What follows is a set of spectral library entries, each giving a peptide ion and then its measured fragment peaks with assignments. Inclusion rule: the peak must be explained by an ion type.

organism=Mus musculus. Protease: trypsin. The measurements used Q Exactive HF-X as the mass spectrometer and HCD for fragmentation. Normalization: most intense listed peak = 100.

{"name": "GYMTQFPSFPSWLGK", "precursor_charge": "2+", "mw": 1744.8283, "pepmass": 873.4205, "ions": [[120.081,13,"imm F"],[129.102,14,"y(1)-H2O"],[136.076,28,"imm Y"],[159.092,7,"imm W"],[193.097,28,"a(2)"],[204.135,19,"y(2)"],[215.086,11,"internal MT-H2O"],[221.092,27,"b(2)"],[230.113,23,"internal TQ"],[233.096,15,"internal MT"],[317.218,12,"y(3)"],[343.142,9,"internal MTQ-H2O"],[352.132,12,"b(3)"],[361.154,10,"internal MTQ"],[371.173,12,"internal PSW"],[435.168,10,"b(4)-H2O"],[453.179,13,"b(4)"],[484.254,8,"internal PSWL"],[503.303,7,"y(4)"],[563.230,6,"b(5)-H2O"],[687.382,62,"y(6)"],[702.322,6,"internal PSFPSW"],[710.293,8,"b(6)-H2O"],[834.452,11,"y(7)"],[921.484,11,"y(8)"],[1018.536,100,"y(9)"],[1165.607,35,"y(10)"],[1276.633,8,"y(11)-NH3"]]}
ID confidence: almost certain, 99%

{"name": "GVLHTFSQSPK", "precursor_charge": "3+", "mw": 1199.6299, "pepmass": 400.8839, "ions": [[84.045,7,"imm Q-NH3"],[84.081,10,"imm K-NH3"],[86.097,40,"imm L/I"],[110.072,18,"imm H"],[120.081,14,"imm F"],[129.102,100,"a(2)"],[147.113,15,"y(1)"],[223.156,8,"internal LH-CO"],[239.114,4,"internal HT"],[244.166,17,"y(2)"],[251.150,33,"internal LH"],[331.198,10,"y(3)"],[352.197,4,"internal LHT"],[457.230,12,"y(8)-H2O²⁺"],[466.235,11,"y(8)²⁺"],[513.771,8,"y(9)-H2O²⁺"],[522.780,4,"y(9)²⁺"],[546.289,6,"y(5)"],[693.358,7,"y(6)"],[776.391,4,"y(7)-H2O"],[794.404,18,"y(7)"]]}
ID confidence: almost certain, 99%